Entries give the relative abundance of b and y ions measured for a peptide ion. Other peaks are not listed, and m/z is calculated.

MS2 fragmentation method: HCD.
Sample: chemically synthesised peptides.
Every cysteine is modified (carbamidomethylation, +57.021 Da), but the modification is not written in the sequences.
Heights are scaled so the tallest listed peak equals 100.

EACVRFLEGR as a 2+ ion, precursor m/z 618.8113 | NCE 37
175.119 ... 27% y1 / 201.087 ... 8% b2 / 232.140 ... 100% y2
361.118 ... 19% b3 / 361.183 ... 15% y3 / 389.222 ... 2% y6^2
438.756 ... 10% y7^2 / 460.186 ... 1% b4 / 474.267 ... 16% y4
518.771 ... 6% y8^2 / 554.290 ... 42% y9^2 / 616.287 ... 14% b5
621.336 ... 47% y5 / 763.356 ... 6% b6 / 777.437 ... 2% y6
876.440 ... 13% b7 / 1005.482 ... 35% b8 / 1062.504 ... 11% b9

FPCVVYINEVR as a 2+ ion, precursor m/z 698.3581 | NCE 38
175.119 ... 28% y1 / 245.128 ... 17% b2 / 274.187 ... 45% y2
403.230 ... 5% y3 / 405.159 ... 39% b3 / 504.228 ... 8% b4
517.273 ... 18% y4 / 576.298 ... 2% y9^2 / 603.296 ... 2% b5
624.824 ... 4% y10^2 / 630.357 ... 32% y5 / 793.420 ... 84% y6
892.489 ... 100% y7 / 991.557 ... 60% y8 / 1151.588 ... 62% y9
1248.641 ... 6% y10

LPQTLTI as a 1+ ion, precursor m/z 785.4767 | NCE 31
211.144 ... 20% b2 / 233.150 ... 15% y2 / 339.203 ... 25% b3
440.250 ... 100% b4 / 553.334 ... 44% b5 / 654.382 ... 40% b6
672.393 ... 57% y6

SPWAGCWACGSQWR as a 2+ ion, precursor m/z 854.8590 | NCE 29
175.119 ... 15% y1 / 185.092 ... 31% b2 / 361.198 ... 12% y2
371.171 ... 57% b3 / 442.208 ... 37% b4 / 489.257 ... 8% y3
499.230 ... 8% b5 / 576.289 ... 8% y4 / 633.310 ... 30% y5
659.261 ... 9% b6 / 669.777 ... 1% y11^2 / 762.817 ... 8% y12^2
793.341 ... 46% y6 / 811.343 ... 27% y13^2 / 845.340 ... 5% b7
864.378 ... 59% y7 / 916.377 ... 5% b8 / 1050.457 ... 44% y8
1076.408 ... 3% b9 / 1210.488 ... 26% y9 / 1267.510 ... 100% y10
1338.547 ... 71% y11 / 1524.626 ... 21% y12

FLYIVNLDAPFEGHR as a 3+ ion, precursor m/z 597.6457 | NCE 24
175.119 ... 3% y1 / 261.160 ... 47% b2 / 369.199 ... 6% y3
371.685 ... 21% y6^2 / 407.204 ... 9% y7^2 / 424.223 ... 20% b3
464.717 ... 3% y8^2 / 498.242 ... 4% y4 / 521.259 ... 4% y9^2
537.307 ... 5% b4 / 578.281 ... 19% y10^2 / 627.815 ... 50% y11^2
636.376 ... 3% b5 / 645.310 ... 5% y5 / 684.357 ... 29% y12^2
742.363 ... 38% y6 / 750.419 ... 3% b6 / 765.889 ... 100% y13^2
813.400 ... 17% y7 / 822.431 ... 7% y14^2 / 928.427 ... 22% y8
978.529 ... 2% b8 / 1041.511 ... 6% y9 / 1155.554 ... 10% y10
1254.623 ... 4% y11

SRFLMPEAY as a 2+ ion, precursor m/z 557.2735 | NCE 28
182.081 ... 85% y1 / 244.140 ... 2% b2 / 253.118 ... 43% y2
318.170 ... 2% b5^2 / 366.697 ... 12% b6^2 / 382.161 ... 2% y3
391.209 ... 2% b3 / 431.218 ... 10% b7^2 / 466.737 ... 16% b8^2
479.214 ... 43% y4 / 504.293 ... 14% b4 / 610.254 ... 4% y5
635.333 ... 100% b5 / 732.386 ... 1% b6 / 861.429 ... 64% b7
932.466 ... 45% b8

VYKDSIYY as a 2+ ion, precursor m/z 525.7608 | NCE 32
182.081 ... 100% y1 / 263.139 ... 7% b2 / 345.145 ... 51% y2
391.234 ... 3% b3 / 506.261 ... 16% b4 / 593.293 ... 16% b5
706.377 ... 43% b6 / 788.383 ... 39% y6 / 869.440 ... 14% b7
951.446 ... 19% y7

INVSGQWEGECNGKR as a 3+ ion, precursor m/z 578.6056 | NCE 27
175.119 ... 6% y1 / 228.134 ... 50% b2 / 327.203 ... 7% b3
410.690 ... 4% y7^2 / 414.235 ... 3% b4 / 568.251 ... 13% y9^2
632.280 ... 4% y10^2 / 634.309 ... 6% y5 / 660.791 ... 42% y11^2
704.307 ... 100% y12^2 / 753.841 ... 89% y13^2 / 763.352 ... 2% y6
785.394 ... 1% b7 / 810.863 ... 65% y14^2 / 820.373 ... 17% y7
949.416 ... 10% y8 / 1135.495 ... 8% y9

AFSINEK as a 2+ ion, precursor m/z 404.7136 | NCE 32
147.113 ... 16% y1 / 219.113 ... 18% b2 / 276.155 ... 19% y2
306.145 ... 3% b3 / 390.198 ... 56% y3 / 503.282 ... 17% y4
590.314 ... 100% y5 / 737.383 ... 13% y6

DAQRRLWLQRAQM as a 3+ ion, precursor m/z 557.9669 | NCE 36
150.058 ... 46% y1 / 187.071 ... 35% b2 / 278.117 ... 4% y2
314.170 ... 35% b5^2 / 370.712 ... 8% b6^2 / 463.751 ... 12% b7^2
505.255 ... 12% y4 / 520.293 ... 100% b8^2 / 584.323 ... 27% b9^2
601.335 ... 15% y9^2 / 633.314 ... 38% y5 / 662.373 ... 8% b10^2
697.892 ... 15% b11^2 / 746.398 ... 35% y6 / 932.477 ... 12% y7
1045.561 ... 8% y8

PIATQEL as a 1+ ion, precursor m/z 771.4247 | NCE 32
132.102 ... 21% y1 / 211.144 ... 73% b2 / 261.145 ... 13% y2
282.181 ... 52% b3 / 383.229 ... 60% b4 / 389.203 ... 18% y3
490.251 ... 26% y4 / 511.287 ... 60% b5 / 640.330 ... 100% b6

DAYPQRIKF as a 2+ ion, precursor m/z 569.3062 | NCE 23
166.086 ... 4% y1 / 187.071 ... 10% b2 / 294.181 ... 11% y2
350.135 ... 30% b3 / 394.742 ... 55% y6^2 / 407.265 ... 2% y3
447.187 ... 1% b4 / 476.274 ... 42% y7^2 / 486.767 ... 12% b8^2
511.793 ... 24% y8^2 / 563.366 ... 4% y4 / 691.425 ... 3% y5
731.347 ... 4% b6 / 788.478 ... 100% y6 / 844.431 ... 18% b7
951.541 ... 5% y7 / 972.526 ... 4% b8